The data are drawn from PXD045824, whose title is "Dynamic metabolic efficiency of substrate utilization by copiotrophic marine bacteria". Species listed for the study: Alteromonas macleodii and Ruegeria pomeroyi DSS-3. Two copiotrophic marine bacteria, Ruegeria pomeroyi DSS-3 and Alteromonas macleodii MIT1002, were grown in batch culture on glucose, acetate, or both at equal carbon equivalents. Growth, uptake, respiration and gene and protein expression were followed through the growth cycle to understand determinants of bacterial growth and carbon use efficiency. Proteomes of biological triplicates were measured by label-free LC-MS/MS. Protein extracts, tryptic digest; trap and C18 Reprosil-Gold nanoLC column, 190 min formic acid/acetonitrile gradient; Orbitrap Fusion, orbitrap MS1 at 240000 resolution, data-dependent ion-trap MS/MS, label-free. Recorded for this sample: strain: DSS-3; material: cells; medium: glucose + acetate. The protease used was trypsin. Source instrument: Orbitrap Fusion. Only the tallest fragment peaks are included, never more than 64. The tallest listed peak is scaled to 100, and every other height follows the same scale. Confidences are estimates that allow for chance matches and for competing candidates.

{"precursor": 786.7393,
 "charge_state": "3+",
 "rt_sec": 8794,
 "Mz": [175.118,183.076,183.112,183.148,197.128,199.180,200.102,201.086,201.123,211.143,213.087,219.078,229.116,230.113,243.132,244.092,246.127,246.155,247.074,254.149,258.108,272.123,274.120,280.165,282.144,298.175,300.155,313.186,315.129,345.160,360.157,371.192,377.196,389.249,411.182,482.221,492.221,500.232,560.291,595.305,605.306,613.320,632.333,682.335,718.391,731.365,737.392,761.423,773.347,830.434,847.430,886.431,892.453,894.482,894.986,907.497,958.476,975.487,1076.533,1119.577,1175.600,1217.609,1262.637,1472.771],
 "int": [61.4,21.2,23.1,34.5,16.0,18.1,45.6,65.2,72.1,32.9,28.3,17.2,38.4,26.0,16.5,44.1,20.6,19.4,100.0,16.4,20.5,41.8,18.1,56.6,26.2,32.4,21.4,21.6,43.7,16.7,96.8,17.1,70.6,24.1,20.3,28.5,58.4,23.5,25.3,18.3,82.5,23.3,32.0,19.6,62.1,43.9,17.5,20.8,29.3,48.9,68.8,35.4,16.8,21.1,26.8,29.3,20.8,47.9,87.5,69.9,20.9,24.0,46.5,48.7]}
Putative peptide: EVAEAIC(cam)LPLSVTQELIDMAR
Reliability: very high
Modifications: carbamidomethylation on C7; Molecular formula: C101H172N26O34S2; Error: -0.4 ppm; Matched intensity: 61%; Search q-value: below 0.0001; Protein: ATPase (SPO3096, Q5LNV7); Residues: 72-92; Taxon: Ruegeria pomeroyi; Neutral mass: 2357.196 Da
Fragment annotation:
175.118 y1
183.076 AE-H2O internal
183.148 LP-CO internal
201.086 AE internal
201.123 a2
211.143 LP internal
229.116 b2
230.113 TQ internal
243.132 EL internal
246.127 IC(cam)-CO internal
246.155 y2
258.108 QE internal
272.123 AEA internal
274.120 IC(cam) internal
280.165 PLS-H2O internal
282.144 b3-H2O
298.175 PLS internal
300.155 b3
345.160 AIC(cam) internal
371.192 QEL internal
377.196 y3
411.182 b4-H2O
482.221 b5-H2O
492.221 y4
500.232 b5
595.305 b6-H2O
605.306 y5
613.320 b6
718.391 y6
773.347 b7
847.430 y7
886.431 b8
975.487 y8
1076.533 y9
1175.600 y10
1262.637 y11
1472.771 y13
Probably mixed in: MDLIAQLEAEQIAALGKDIPDFKAGDTIR (4+), giving b2 247.074, b3 360.157, y3 389.249, y6 632.333, y8 907.497, y10 1119.577